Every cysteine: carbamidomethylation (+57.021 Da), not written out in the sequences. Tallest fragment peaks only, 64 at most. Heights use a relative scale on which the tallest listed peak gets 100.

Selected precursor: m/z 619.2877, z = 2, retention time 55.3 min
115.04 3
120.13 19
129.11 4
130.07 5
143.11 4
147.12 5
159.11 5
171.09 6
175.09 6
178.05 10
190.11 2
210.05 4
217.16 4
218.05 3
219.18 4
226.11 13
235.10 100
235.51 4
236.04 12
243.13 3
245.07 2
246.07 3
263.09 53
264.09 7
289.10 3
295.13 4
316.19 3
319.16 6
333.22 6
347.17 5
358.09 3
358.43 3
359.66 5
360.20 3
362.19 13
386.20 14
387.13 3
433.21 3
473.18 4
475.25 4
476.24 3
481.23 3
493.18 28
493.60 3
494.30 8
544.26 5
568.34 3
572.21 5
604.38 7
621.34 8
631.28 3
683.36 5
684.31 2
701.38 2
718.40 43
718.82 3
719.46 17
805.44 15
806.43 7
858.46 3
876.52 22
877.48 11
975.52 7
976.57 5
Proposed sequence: DFVASPQCWK (99%)
PTMs: only the fixed ones | Chemical formula: C56H80N14O16S | Theoretical neutral mass: 1236.5597 Da | Error: +0.9 ppm | Backbone bonds with an ion: 8 of 9 | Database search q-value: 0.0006 | Order not shown by the fragments: D1-F2
Fragment assignments:
m/z 147.12: y1
m/z 333.22: y2
m/z 493.18: y3
m/z 621.34: y4
m/z 718.40: y5
m/z 805.44: y6
m/z 876.52: y7
m/z 975.52: y8
m/z 263.09: b2
m/z 362.19: b3
m/z 433.21: b4
m/z 129.11: y1-H2O
m/z 316.19: y2-NH3
m/z 475.25: y3-H2O
m/z 604.38: y4-NH3
m/z 701.38: y5-NH3
m/z 858.46: y7-H2O
m/z 245.07: b2-H2O
m/z 235.10: a2
m/z 120.13: imm(F)
m/z 159.11: imm(W)
m/z 806.43: y6 13C
m/z 877.48: y7 13C
m/z 976.57: y8 13C

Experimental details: The peptides result from digestion with trypsin. The experiment used HCD for fragmentation. Fragment tolerance: 0.5 m/z.